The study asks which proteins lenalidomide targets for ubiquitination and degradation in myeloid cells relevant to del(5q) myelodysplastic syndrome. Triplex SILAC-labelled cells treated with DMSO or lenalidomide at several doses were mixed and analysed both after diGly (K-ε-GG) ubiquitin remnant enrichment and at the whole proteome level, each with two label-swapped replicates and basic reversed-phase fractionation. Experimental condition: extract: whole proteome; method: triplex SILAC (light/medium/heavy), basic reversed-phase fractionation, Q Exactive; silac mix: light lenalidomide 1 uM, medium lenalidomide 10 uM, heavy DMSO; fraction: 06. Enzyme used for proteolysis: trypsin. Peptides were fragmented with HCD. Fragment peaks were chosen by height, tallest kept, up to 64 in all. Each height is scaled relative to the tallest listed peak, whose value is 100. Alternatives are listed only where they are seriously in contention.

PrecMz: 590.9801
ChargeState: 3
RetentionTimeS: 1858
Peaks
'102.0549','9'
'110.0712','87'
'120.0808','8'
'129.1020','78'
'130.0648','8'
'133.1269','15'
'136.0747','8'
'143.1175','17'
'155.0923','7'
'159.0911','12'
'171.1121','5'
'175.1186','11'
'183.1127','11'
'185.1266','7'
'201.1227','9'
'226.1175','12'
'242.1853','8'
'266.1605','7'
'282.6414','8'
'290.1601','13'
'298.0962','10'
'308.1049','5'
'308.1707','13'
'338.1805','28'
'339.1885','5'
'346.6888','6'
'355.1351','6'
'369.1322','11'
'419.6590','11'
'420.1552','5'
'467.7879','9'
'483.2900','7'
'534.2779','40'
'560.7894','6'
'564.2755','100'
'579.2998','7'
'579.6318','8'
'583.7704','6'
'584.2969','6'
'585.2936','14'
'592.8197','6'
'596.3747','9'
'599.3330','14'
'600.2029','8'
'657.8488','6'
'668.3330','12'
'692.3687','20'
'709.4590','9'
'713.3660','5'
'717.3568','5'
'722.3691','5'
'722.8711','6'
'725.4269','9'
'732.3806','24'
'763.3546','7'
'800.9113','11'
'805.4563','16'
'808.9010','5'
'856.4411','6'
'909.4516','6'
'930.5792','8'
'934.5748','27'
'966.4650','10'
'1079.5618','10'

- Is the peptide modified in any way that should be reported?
  The answer is no.

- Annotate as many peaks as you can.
  175.1186 → y1
338.1805 → y2
564.2755 → y4
282.6414 → y4++
692.3687 → y5
346.6888 → y5++
805.4563 → y6
560.7894 → y8++
668.3330 → y10++
732.3806 → y11++
800.9113 → y12++
534.2779 → y12+++
171.1121 → b2
308.1707 → b3
1079.5618 → b9
290.1601 → b3-H2O
143.1175 → a2
242.1853 → internal-LK
266.1605 → internal-HK
102.0549 → imm. E
110.0712 → imm. H
136.0747 → imm. Y
159.0911 → imm. W

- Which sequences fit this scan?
  GIHKNTWELKPEYR, very high, 99%